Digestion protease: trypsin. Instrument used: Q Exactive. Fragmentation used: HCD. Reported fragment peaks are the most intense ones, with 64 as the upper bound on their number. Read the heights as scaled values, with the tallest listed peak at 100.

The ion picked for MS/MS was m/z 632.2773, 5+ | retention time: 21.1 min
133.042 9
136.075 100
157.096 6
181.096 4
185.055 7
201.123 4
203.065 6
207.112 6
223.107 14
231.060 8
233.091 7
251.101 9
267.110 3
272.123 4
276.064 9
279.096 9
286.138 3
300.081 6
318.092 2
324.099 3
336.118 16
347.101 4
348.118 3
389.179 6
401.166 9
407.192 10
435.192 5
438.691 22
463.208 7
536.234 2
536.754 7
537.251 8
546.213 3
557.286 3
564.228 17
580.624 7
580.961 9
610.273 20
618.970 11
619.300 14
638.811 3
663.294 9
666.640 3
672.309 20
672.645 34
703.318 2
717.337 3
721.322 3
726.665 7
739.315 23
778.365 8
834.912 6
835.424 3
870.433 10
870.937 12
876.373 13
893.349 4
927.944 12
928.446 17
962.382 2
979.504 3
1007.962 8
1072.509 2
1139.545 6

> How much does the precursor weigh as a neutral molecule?
3156.350 Da, from (m/z − 1.00728) × 5.

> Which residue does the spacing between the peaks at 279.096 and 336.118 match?
Measured gap 57.022 versus residue mass 57.021: a match to glycine (G).

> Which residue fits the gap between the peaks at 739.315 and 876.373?
The gap comes to 137.058. The residue that fits is histidine (H), residue mass 137.059.

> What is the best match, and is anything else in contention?
YDGVEVDDSYC[Carbamidomethyl]DALTRPEPVHEFC[Carbamidomethyl]AGR
Assignment confidence: almost certain
Other possibilities: nothing close

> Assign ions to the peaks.
136.075 immonium Y; 672.645 y17³⁺+i; 739.315 y6; 438.691 y7²⁺; 610.273 y5; 672.309 y17³⁺; 564.228 b5; 928.446 y16²⁺+i; 336.118 b3; 619.300 y16³⁺+i; 876.373 y7; 870.937 y15²⁺+i; 927.944 y16²⁺; 618.970 y16³⁺; 870.433 y15²⁺; 279.096 b2; 251.101 a2; 133.042 immonium C(cam); 401.166 int DGVE; 276.064 int C[Carbamidomethyl]D; 663.294 b6; 580.961 y15³⁺+i; 1007.962 y17²⁺; 778.365 y13²⁺; 537.251 y9²⁺+i; 231.060 int DD; 185.055 int DS-H2O; 536.754 y9²⁺; 726.665 y18³⁺; 580.624 y15³⁺; 463.208 y4; 834.912 y14²⁺; 157.096 int GV; 203.065 int DS; 300.081 int DDS-H2O; 347.101 int C[Carbamidomethyl]DA; 893.349 b8; 272.123 int DGV; 324.099 int YC[Carbamidomethyl]; 546.213 b5-H2O; 286.138 int GVE; 267.110 int HE; 536.234 a5; 962.382 b9-H2O; 318.092 int DDS